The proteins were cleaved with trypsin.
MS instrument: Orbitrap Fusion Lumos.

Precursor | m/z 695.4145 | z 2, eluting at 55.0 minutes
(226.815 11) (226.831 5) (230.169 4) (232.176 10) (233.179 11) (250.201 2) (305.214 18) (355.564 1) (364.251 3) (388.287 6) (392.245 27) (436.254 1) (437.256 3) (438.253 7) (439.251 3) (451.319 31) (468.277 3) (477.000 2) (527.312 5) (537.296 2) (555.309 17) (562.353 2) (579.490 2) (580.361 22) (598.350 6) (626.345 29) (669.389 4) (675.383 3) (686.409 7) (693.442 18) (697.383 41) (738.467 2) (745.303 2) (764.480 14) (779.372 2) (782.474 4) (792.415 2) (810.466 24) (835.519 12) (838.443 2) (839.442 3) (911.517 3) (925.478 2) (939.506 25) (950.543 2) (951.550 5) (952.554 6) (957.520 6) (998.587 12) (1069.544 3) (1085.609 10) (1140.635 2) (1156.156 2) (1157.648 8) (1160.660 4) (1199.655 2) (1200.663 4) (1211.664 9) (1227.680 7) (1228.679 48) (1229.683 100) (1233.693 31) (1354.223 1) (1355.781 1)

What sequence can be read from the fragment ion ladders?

The neutral mass is 1388.814 Da for the 2+ precursor at m/z 695.4145.

y series (read from the C-terminus; start 19.018, water plus a proton):
y1 451.319: +432.301 = K(+304.21)
y2 580.361: +129.042 = E
y3 693.442: +113.081 = L/I
y4 764.480: +71.038 = A
y5 835.519: +71.039 = A
y6 998.587: +163.068 = Y
Remainder from the last y ion to MH+: 391.23 = S with the terminal +304.21

In the b series, reading runs from the N-terminus and begins at a proton (1.007):
b1 392.245: +391.238 = S with the terminal +304.21
b2 555.309: +163.064 = Y
b3 626.345: +71.036 = A
b4 697.383: +71.038 = A
b5 810.466: +113.083 = L/I
b6 939.506: +129.040 = E
The last b ion falls 432.31 short of MH+ minus water, which corresponds to K(+304.21)

So the match is (tmtpro)-SYAALEK(tmtpro), and its mass works out to 1388.816 Da. The steps do not tell L from I, so the letters chosen there are not shown by the ladders.

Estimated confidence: 99%
Peak identities:
- 305.21: tag ion
- 364.25: a1
- 392.25: b1
- 451.32: y1
- 527.31: a2
- 537.30: b2-H2O
- 555.31: b2
- 562.35: y2-H2O
- 580.36: y2
- 598.35: a3
- 626.35: b3
- 669.39: a4
- 686.41: p-H2O²⁺
- 693.44: y3
- 697.38: b4
- 764.48: y4
- 782.47: a5
- 810.47: b5
- 835.52: y5
- 911.52: a6
- 939.51: b6
- 998.59: y6